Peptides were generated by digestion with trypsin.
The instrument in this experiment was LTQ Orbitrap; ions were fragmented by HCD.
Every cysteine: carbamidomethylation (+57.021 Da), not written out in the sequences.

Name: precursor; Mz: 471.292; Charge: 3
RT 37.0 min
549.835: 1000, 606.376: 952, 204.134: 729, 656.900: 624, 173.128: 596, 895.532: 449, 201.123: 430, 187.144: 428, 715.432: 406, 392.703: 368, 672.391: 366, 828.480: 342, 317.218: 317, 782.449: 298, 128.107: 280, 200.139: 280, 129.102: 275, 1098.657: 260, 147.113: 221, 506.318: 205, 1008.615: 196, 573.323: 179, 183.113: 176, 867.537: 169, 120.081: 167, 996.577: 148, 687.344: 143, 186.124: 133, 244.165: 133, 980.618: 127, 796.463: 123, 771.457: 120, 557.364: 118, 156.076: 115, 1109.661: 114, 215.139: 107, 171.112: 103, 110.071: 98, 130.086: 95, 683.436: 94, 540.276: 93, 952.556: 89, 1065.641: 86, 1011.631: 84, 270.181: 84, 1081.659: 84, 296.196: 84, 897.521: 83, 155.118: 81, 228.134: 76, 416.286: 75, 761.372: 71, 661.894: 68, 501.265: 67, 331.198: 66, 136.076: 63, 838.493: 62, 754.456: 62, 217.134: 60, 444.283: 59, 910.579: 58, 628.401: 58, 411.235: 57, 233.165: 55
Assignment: VTISTARPGIVIGK
Chance of being right: 0.99
Modified residues: none | Molecular formula: C63H114N18O18 | Calculated monoisotopic mass: 1410.8558 Da | Share of listed intensity explained: 56% | Backbone bonds with an ion: 10 of 13 | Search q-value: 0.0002 | Neutral mass: 1410.854 Da
Fragment matches:
y1-H2O: 129.10
y1-NH3: 130.09
y1: 147.11
int GI: 171.11
a2: 173.13
b2-H2O: 183.11
y2-H2O: 186.12
int TI-CO: 187.14
b2: 201.12
y2: 204.13
int TI: 215.14
int GIV: 270.18
b3-H2O: 296.20
y3: 317.22
y4: 416.29
y10++: 506.32
y11++: 549.84
b6: 573.32
y12++: 606.38
y13++: 656.90
y9: 910.58
b10: 996.58
y10: 1011.63
y11: 1098.66